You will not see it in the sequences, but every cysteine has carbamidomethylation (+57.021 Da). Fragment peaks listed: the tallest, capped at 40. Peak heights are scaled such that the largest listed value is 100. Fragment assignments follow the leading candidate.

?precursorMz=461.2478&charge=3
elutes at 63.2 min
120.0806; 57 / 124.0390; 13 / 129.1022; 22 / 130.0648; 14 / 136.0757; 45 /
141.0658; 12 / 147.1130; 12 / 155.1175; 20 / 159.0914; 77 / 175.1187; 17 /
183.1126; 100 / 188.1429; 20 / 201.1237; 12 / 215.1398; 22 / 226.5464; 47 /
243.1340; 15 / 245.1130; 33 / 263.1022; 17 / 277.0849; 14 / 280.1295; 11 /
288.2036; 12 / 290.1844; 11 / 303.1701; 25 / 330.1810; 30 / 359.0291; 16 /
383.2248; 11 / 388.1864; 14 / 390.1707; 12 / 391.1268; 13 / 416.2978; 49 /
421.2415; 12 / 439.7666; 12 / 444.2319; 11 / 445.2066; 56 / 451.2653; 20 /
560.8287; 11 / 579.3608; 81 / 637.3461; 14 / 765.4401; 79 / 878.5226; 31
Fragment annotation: 147.1130 = y1 +K, 416.2978 = y3 +LR, 579.3608 = y4 +Y, 290.1844 = y4++, 765.4401 = y5 +W, 383.2248 = y5++, 878.5226 = y6 +I, 439.7666 = y6++, 560.8287 = y8++ +EI, 391.1268 = b4, 129.1022 = y1-H2O, 390.1707 = M(ox)EI internal, 136.0757 = imm. Y, 159.0914 = imm. W
Proposed peptides:
- GGM(ox)EIIWYLRK	0.50
- GGM(ox)EIIWYIRK	0.50
Mass alone cannot separate the I and L versions.
Precursor neutral mass: 1380.722 Da

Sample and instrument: The sample is from Fervidobacterium changbaicum. Recorded for this sample: strain: CBS-1; genome: CP026721. The peptides result from digestion with trypsin. The instrument was Orbitrap Exploris 480.